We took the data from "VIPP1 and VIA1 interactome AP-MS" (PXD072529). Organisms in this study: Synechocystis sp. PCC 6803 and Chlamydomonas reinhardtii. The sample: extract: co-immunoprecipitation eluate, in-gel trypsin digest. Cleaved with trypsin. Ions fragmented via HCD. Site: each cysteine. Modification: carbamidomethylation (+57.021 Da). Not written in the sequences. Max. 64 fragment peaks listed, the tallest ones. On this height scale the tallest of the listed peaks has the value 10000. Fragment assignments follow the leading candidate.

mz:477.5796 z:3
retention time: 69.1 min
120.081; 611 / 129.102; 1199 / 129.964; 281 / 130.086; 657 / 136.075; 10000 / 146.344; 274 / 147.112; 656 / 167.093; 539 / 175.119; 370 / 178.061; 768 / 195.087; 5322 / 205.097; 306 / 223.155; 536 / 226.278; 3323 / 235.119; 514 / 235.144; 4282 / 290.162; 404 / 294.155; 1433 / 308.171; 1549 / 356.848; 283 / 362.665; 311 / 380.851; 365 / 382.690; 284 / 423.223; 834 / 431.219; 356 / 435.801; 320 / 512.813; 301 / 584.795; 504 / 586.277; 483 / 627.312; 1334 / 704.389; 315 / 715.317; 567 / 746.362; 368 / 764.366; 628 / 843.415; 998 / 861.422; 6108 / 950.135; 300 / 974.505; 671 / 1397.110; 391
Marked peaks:
147.112 y1
423.223 y3
627.312 y5
764.366 y6
382.690 y6²⁺
974.505 y8
584.795 y10²⁺
861.422 b8
431.219 b8²⁺
129.102 y1-H2O
130.086 y1-NH3
746.362 y6-H2O
843.415 b8-H2O
235.144 a2
167.093 GH-CO internal
195.087 GH internal
205.097 GF internal
235.119 PH internal
294.155 VGH internal
308.171 GHI internal
586.277 PHGFF internal
715.317 PHGFFE internal
120.081 immonium F
136.075 immonium Y
Call: YVGHIPHGFFEK, almost certain, 99%
Modified residues: none; Elemental formula: C70H95N17O16; Precursor mass error: +1.9 ppm; Bond coverage: 7 of 11; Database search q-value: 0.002; Species: Chlamydomonas reinhardtii; Order not fixed by the main ion series: Y1-V2, G3-H4, I5-P6, F10-E11